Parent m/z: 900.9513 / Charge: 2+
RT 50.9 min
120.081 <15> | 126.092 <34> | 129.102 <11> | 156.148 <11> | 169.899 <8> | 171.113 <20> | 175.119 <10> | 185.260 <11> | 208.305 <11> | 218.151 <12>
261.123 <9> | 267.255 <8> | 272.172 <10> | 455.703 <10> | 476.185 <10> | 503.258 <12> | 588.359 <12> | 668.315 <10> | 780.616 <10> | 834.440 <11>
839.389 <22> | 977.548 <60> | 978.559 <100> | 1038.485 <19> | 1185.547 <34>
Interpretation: (ac)-KFNALFAQGNYSEAAK, probability 85%; or anything else, probability 15%
Formula: C82H121N21O25; Bond coverage: 8 of 15; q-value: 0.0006; Organism: Homo sapiens; Precursor neutral mass: 1799.888 Da; Stretches of unproven order: F2-A4, G9-N10, Y11-A14, A15-K16
Explained peaks:
120.081 → imm. F
129.102 → y1-H2O
171.113 → b1
218.151 → y2
503.258 → b4
668.315 → y6
834.440 → b7
839.389 → y8
1038.485 → y10
1185.547 → y11

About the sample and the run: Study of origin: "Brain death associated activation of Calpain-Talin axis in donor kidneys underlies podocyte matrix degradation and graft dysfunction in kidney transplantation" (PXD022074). The sample was sourced from Homo sapiens. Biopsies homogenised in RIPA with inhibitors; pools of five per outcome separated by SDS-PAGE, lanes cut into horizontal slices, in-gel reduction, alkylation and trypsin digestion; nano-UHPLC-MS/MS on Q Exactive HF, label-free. The sample: run type: fraction series; material: kidney cortex biopsy, pooled; fraction: gel slice 06. The enzyme used for digestion was trypsin. Measured on Q Exactive HF.